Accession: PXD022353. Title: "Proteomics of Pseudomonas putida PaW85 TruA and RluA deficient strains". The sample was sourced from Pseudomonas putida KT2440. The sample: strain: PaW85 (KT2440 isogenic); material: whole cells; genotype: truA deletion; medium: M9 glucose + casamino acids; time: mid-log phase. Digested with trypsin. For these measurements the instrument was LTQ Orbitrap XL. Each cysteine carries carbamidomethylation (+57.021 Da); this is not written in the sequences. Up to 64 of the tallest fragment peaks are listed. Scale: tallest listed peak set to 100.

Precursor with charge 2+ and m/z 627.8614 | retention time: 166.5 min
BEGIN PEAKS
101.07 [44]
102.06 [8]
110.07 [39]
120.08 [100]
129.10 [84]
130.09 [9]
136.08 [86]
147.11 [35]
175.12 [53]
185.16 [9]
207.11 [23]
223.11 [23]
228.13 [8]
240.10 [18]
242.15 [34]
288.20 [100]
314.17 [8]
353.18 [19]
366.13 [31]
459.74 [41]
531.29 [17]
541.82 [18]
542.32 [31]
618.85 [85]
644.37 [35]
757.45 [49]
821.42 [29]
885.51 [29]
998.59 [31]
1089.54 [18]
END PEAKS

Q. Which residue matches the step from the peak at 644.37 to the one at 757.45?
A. Gap 113.08: leucine or isoleucine (L/I), residue mass 113.08.

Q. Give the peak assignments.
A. 175.12 y1 | 288.20 y2 | 531.29 y4 | 644.37 y5 | 757.45 y6 | 885.51 y7 | 998.59 y8 | 314.17 y5-NH3^2 | 240.10 b2-NH3 | 353.18 b3-NH3 | 101.07 a1 | 618.85 precursor-H2O^2 | 242.15 QL internal

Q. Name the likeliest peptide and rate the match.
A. QQLQLLQDLR
P(correct): 0.99

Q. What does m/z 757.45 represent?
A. The peak at m/z 757.45 is y6: the last 6 residues (LLQDLR), charge 1+.

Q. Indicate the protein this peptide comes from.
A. cyclic-guanylate-specific phosphodiesterase (PP_3581, Q88GY4), residues 433 to 442.

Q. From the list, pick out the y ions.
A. y1, y2, y4, y5, y6, y7 and y8.

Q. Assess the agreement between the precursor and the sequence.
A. The m/z should be 627.8619 in theory, so the error is -0.7 ppm.